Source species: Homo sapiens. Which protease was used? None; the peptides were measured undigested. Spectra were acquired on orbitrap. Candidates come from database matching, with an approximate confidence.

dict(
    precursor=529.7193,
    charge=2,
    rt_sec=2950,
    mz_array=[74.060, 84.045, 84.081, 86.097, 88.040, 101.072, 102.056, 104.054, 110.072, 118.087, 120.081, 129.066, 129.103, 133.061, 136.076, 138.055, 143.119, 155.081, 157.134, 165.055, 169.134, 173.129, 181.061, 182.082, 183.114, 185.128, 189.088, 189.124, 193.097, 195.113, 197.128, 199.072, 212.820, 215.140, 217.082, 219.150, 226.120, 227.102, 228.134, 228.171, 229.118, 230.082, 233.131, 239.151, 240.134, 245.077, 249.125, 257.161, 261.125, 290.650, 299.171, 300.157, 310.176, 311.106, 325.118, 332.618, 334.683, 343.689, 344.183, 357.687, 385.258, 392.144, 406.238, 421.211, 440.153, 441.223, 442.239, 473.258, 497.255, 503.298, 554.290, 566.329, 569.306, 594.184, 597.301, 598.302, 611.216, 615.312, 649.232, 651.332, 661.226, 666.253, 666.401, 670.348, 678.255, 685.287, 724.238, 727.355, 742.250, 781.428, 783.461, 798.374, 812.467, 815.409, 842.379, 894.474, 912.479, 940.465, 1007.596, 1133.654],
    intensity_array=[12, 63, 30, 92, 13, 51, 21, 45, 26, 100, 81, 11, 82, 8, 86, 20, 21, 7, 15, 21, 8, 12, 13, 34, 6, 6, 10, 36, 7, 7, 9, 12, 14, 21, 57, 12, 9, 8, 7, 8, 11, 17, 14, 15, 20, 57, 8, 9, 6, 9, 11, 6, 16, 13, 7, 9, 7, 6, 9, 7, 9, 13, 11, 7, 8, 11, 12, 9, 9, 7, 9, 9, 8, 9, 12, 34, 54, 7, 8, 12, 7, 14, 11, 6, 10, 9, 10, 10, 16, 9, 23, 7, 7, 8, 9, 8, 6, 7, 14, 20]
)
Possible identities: {"YM[+15.9949]ENGMQAV": "confident, 99%"}
Modified residues: oxidation on M2; Monoisotopic mass: 1057.4209 Da; Matched intensity: 30%; Organism: Homo sapiens; Observed mass: 1057.424 Da
Explained peaks: 84.05 E-H2O immonium | 101.07 Q immonium | 102.06 E immonium | 104.05 M immonium | 118.09 y1 | 136.08 Y immonium | 189.12 y2 | 299.17 y3-H2O | 300.16 y3-NH3 | 311.11 b2 | 440.15 b3 | 594.18 b5-NH3 | 611.22 b5 | 678.26 b6-CH4SO | 724.24 b6-H2O | 742.25 b6